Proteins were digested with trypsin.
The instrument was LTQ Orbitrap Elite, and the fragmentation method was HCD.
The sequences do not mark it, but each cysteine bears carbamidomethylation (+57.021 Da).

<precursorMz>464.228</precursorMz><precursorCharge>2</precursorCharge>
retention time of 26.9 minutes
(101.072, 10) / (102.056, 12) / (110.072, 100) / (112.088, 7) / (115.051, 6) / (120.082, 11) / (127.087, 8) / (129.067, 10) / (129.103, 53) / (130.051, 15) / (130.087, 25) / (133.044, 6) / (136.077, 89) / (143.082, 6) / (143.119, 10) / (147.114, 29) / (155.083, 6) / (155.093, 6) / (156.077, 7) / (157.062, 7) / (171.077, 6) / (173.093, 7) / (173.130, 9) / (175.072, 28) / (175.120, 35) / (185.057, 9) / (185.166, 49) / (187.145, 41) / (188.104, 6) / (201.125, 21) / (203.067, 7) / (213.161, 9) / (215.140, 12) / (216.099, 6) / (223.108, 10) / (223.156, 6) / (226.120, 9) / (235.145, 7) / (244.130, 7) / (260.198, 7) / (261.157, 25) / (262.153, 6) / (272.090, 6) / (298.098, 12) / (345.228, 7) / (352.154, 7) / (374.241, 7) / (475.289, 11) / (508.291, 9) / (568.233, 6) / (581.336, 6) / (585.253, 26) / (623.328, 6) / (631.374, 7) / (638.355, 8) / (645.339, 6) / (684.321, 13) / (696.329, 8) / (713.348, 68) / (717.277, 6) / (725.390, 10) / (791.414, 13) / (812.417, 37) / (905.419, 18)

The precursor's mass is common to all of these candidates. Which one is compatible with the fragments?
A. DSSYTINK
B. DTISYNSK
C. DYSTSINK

Answer: A, DSSYTINK.

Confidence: near certain, 99%
Ions assigned:
  147.114 y1+
  261.157 y2+
  374.241 y3+
  475.289 y4+
  638.355 y5+
  725.390 y6+
  812.417 y7+
  203.067 b2+
  129.103 y1-H2O+
  130.087 y1-NH3+
  244.130 y2-NH3+
  185.057 b2-H2O+
  272.090 b3-H2O+
  175.072 a2+
  352.154 int(SYT)
  136.077 Imm-Y